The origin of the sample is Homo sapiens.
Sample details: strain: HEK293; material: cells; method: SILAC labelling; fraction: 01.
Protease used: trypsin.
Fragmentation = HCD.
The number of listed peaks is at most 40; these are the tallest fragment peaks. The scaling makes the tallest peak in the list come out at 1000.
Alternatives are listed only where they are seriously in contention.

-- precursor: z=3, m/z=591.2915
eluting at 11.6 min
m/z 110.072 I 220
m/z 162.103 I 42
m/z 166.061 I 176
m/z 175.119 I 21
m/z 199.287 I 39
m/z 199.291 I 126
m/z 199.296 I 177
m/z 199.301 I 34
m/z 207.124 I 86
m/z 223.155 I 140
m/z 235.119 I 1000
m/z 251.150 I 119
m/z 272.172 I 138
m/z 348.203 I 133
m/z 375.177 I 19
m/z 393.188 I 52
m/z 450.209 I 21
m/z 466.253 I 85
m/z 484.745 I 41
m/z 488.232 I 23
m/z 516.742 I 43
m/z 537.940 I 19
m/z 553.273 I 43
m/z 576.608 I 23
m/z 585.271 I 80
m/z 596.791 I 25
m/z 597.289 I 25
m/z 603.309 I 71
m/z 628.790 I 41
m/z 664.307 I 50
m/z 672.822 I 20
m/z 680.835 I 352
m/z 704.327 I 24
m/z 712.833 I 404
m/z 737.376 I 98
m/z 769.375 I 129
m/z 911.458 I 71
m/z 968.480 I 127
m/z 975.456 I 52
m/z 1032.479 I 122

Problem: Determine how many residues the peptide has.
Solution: Residues: 16.

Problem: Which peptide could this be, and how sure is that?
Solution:
1) PHLPASHGPQM[Oxidation]HGHPR | secure, 99%

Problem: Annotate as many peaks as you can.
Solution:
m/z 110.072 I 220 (H immonium)
m/z 162.103 I 42 (unknown)
m/z 166.061 I 176 (unknown)
m/z 175.119 I 21 (y1)
m/z 199.287 I 39 (unknown)
m/z 199.291 I 126 (unknown)
m/z 199.296 I 177 (unknown)
m/z 199.301 I 34 (unknown)
m/z 207.124 I 86 (a2)
m/z 223.155 I 140 (HL-CO internal)
m/z 235.119 I 1000 (b2)
m/z 251.150 I 119 (HL internal)
m/z 272.172 I 138 (y2)
m/z 348.203 I 133 (b3)
m/z 375.177 I 19 (unknown)
m/z 393.188 I 52 (PASH internal)
m/z 450.209 I 21 (PASHG internal)
m/z 466.253 I 85 (y4)
m/z 484.745 I 41 (y9-CH4SO²⁺)
m/z 488.232 I 23 (y8²⁺)
m/z 516.742 I 43 (y9²⁺)
m/z 537.940 I 19 (unknown)
m/z 553.273 I 43 (unknown)
m/z 576.608 I 23 (unknown)
m/z 585.271 I 80 (unknown)
m/z 596.791 I 25 (y11-CH4SO²⁺)
m/z 597.289 I 25 (y11-CH4SO²⁺ iso1)
m/z 603.309 I 71 (y5)
m/z 628.790 I 41 (y11²⁺)
m/z 664.307 I 50 (y12²⁺)
m/z 672.822 I 20 (unknown)
m/z 680.835 I 352 (y13-CH4SO²⁺)
m/z 704.327 I 24 (y13-NH3²⁺)
m/z 712.833 I 404 (y13²⁺)
m/z 737.376 I 98 (y14-CH4SO²⁺)
m/z 769.375 I 129 (y14²⁺)
m/z 911.458 I 71 (y8-CH4SO)
m/z 968.480 I 127 (y9-CH4SO)
m/z 975.456 I 52 (y8)
m/z 1032.479 I 122 (y9)

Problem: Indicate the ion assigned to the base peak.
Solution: Peak m/z 235.119 -> b2: the first 2 residues (PH), charge 1+.